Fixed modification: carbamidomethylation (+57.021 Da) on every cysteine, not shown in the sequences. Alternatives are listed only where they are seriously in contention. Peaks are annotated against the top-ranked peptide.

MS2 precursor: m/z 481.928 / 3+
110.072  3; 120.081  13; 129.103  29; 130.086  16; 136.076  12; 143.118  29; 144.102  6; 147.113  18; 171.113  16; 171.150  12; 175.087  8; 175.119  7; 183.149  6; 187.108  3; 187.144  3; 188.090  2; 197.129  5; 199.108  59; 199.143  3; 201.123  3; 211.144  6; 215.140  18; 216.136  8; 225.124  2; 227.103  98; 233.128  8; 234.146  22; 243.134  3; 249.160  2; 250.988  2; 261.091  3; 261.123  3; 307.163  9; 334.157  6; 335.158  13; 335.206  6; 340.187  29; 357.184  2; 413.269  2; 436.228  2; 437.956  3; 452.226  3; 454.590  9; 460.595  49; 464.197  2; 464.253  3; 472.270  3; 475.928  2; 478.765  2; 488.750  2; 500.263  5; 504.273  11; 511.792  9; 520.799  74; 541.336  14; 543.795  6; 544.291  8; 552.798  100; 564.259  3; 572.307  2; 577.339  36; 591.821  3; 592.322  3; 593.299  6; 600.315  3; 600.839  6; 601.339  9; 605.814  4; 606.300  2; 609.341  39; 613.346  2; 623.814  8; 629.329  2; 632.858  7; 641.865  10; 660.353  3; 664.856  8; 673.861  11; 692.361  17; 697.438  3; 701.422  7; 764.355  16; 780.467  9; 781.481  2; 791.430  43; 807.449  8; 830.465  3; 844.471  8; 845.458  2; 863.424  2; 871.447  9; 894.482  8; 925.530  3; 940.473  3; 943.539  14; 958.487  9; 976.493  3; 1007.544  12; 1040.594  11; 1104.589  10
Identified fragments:
147.11  y_1 +K
234.15  y_2 +S
541.34  y_5 +PPL
697.44  y_6 +R
844.47  y_7 +M[+15.9949]
1007.54  y_8 +Y
504.27  y_8(2+)
1104.59  y_9 +P
552.80  y_9(2+)
609.34  y_10(2+) +L
673.86  y_11(2+) +E
227.10  b_2 +PE
340.19  b_3 +L
452.23  b_7(2+)
605.81  b_10(2+) +PPL
129.10  y_1-18
130.09  y_1-17
216.14  y_2-18
943.54  y_8-64
472.27  y_8-64(2+)
1040.59  y_9-64
520.80  y_9-64(2+)
543.80  y_9-18(2+)
544.29  y_9-17(2+)
577.34  y_10-64(2+)
641.87  y_11-64(2+)
664.86  y_11-18(2+)
199.11  a_2
460.60  precursor-64(3+)
475.93  precursor-18(3+)
183.15  internal-LP-28
201.12  internal-LS
211.14  internal-LP
215.14  internal-EL-28
225.12  internal-EL-18
233.13  internal-PY-28
243.13  internal-EL
261.12  internal-PY
564.26  internal-PYM[+15.9949]R
136.08  imm(Y)
Best match: PELPYM[+15.9949]RPPLSK
How sure: 99%
PTMs: oxidation on M6; Elemental formula: C66H106N16O18S; Monoisotopic mass: 1442.7592 Da; Cleavages seen: 9 of 11; Protein match: Apoptosis-inducing factor 1, mitochondrial (AIFM1, O95831); Position in protein: 166-177; Species: Homo sapiens; Residues the ladder does not order: P8-L10

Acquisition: Sample organism: Homo sapiens. Ion dissociation was performed by HCD.